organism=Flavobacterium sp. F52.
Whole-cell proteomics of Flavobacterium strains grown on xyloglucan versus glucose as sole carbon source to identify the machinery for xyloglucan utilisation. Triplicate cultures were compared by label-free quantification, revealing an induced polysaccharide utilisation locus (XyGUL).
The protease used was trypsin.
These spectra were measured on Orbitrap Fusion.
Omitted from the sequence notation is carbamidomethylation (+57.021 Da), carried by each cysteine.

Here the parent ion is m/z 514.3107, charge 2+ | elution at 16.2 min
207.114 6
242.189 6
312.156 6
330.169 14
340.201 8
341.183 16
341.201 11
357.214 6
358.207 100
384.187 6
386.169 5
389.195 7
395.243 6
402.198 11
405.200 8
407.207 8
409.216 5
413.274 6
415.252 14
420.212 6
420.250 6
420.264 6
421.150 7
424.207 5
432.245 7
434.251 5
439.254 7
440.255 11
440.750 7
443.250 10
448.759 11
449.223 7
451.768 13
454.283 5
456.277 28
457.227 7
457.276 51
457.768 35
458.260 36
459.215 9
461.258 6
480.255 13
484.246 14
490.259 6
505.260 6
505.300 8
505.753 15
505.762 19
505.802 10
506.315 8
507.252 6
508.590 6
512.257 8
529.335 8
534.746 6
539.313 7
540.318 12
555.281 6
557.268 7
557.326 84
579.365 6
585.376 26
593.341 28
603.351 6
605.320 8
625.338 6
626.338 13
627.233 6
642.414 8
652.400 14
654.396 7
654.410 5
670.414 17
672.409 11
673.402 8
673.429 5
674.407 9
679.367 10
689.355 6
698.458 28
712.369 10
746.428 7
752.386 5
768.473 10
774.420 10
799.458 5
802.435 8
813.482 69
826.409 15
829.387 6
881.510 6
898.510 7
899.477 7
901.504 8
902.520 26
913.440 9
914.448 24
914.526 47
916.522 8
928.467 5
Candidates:
1. ITDLKVPNK (firm)
Mods: none | Chemical formula: C46H82N12O14 | Precursor mass error: -0.5 ppm | Explained intensity: 42% | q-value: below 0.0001 | Observed mass: 1026.607 Da | Residues whose order the peaks leave open: P7-N8
Peak annotations:
  312.16 b3-H2O
  330.17 b3
  341.18 y3-NH3
  357.21 int. DLK
  358.21 y3
  415.25 a4
  440.26 y4-NH3
  443.25 b4
  448.76 y8-H2O(2+)
  457.28 y4
  457.77 y8(2+)
  458.26 int. TDLK
  505.30 parent-H2O(2+)
  505.80 parent-NH3(2+)
  585.38 y5
  642.41 a6
  652.40 b6-H2O
  670.41 b6
  698.46 y6
  813.48 y7
  881.51 b8
  914.53 y8